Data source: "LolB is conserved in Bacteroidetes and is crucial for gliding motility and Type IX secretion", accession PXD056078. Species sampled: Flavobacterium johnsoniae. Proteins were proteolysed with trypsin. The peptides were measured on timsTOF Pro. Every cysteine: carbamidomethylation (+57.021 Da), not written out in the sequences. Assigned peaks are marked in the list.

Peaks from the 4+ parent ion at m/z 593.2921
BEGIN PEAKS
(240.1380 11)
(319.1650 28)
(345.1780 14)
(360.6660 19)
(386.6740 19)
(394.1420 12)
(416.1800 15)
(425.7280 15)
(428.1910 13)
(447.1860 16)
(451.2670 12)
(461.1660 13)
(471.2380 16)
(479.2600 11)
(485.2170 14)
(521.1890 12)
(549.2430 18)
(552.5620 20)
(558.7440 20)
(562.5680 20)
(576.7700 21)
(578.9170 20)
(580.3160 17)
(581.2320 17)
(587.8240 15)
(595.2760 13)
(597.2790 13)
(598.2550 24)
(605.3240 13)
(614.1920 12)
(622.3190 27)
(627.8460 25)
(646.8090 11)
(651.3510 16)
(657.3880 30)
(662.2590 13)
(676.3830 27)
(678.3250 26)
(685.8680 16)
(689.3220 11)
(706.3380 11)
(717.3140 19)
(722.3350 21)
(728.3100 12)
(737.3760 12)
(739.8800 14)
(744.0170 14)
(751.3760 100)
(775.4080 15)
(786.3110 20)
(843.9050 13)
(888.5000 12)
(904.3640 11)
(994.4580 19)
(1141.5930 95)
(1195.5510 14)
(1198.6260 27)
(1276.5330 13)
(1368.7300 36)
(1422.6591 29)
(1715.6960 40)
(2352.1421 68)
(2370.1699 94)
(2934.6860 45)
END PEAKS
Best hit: unassigned
Neutral mass: 2369.139 Da